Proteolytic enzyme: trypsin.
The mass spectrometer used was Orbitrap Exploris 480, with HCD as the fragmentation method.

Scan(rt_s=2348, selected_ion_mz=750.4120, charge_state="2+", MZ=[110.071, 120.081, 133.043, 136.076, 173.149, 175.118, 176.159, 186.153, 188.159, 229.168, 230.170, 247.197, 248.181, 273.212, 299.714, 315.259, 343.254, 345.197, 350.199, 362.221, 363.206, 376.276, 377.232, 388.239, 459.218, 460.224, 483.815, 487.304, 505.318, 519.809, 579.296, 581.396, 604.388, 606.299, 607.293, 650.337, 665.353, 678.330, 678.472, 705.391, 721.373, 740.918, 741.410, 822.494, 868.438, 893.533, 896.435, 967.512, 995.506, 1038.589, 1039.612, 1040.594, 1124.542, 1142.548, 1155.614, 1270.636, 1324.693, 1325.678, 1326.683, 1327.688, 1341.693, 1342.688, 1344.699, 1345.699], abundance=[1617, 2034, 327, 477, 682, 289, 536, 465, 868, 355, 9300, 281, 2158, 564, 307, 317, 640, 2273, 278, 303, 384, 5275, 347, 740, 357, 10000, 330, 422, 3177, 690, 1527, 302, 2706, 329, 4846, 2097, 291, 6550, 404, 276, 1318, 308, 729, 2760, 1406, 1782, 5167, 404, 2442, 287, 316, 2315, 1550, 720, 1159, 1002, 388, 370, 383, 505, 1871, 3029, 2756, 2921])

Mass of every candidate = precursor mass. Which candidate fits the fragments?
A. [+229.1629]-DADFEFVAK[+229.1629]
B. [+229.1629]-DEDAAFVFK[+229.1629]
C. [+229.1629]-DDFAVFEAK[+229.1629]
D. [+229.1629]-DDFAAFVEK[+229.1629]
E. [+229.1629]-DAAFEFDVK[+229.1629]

(D)
Match counts for b and y ions: 6 for A, 4 for B, 11 for C, 14 for D and 4 for E.

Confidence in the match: 99%
Peaks accounted for: y1+ = 376.276, y2+ = 505.318, y3+ = 604.388, y5+ = 822.494, y6+ = 893.533, y7+ = 1040.594, y8+ = 1155.614, b1+ = 345.197, b2+ = 460.224, b3+ = 607.293, b4+ = 678.330, b6+ = 896.435, b7+ = 995.506, b8+ = 1124.542, y2-H2O+ = 487.304, a3+ = 579.296, a4+ = 650.337, a6+ = 868.438, a7+ = 967.512, precursor-H2O++ = 741.410, imm. F = 120.081, tag ion = 230.170